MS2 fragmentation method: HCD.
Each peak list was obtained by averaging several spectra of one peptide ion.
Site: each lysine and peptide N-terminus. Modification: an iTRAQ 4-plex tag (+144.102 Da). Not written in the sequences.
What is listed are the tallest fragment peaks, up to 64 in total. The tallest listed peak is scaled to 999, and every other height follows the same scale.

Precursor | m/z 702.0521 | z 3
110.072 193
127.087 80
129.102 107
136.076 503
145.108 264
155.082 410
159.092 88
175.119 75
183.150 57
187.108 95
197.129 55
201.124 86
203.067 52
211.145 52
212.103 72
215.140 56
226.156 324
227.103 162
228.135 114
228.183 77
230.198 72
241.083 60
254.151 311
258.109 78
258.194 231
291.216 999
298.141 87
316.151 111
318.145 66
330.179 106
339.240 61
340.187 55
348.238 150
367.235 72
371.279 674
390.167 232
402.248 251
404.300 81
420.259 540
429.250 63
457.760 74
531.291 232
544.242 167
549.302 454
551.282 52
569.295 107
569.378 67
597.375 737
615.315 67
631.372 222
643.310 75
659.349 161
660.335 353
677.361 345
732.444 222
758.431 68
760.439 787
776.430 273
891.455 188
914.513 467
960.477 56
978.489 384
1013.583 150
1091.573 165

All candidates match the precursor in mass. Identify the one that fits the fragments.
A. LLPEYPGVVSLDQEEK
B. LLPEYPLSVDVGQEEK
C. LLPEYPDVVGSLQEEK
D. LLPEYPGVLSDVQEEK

D fits best. Tally of matched b and y ions: 11 for A, 8 for B, 8 for C and 14 for D.

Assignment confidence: 99%
Peak annotations:
| m/z | ion |
|---|---|
| 291.216 | y1+ |
| 760.439 | b5+ |
| 597.375 | b4+ |
| 371.279 | b2+ |
| 420.259 | y2+ |
| 136.076 | imm. Y |
| 914.513 | b7+ |
| 549.302 | y3+ |
| 155.082 | PG internal |
| 978.489 | y7+ |
| 660.335 | y4-NH3+ |
| 677.361 | y4+ |
| 254.151 | PGV internal |
| 776.430 | y5+ |
| 145.108 | intact tag |
| 402.248 | y2-H2O+ |
| 390.167 | PEY internal |
| 531.291 | y3-H2O+ |
| 258.194 | b1+ |
| 732.444 | a5+ |
| 891.455 | y6+ |
| 544.242 | PEYPG internal |
| 1091.573 | y8+ |
| 227.103 | PE internal |
| 659.349 | y4-H2O+ |
| 1013.583 | b8+ |
| 228.135 | VQ internal |
| 316.151 | LSD internal |
| 569.295 | PGVLSD internal |
| 330.179 | y4-H2O++ |
| 298.141 | LSD-H2O internal |
| 201.124 | LS internal |
| 127.087 | PG-CO internal |
| 258.109 | QE internal |
| 643.310 | PEYPGV internal |
| 367.235 | PGVL internal |
| 230.198 | a1+ |
| 569.378 | a4+ |
| 318.145 | YPG internal |
| 183.150 | LP-CO internal |
| 960.477 | y7-H2O+ |
| 340.187 | LPE internal |
| 211.145 | LP internal |
| 203.067 | SD internal |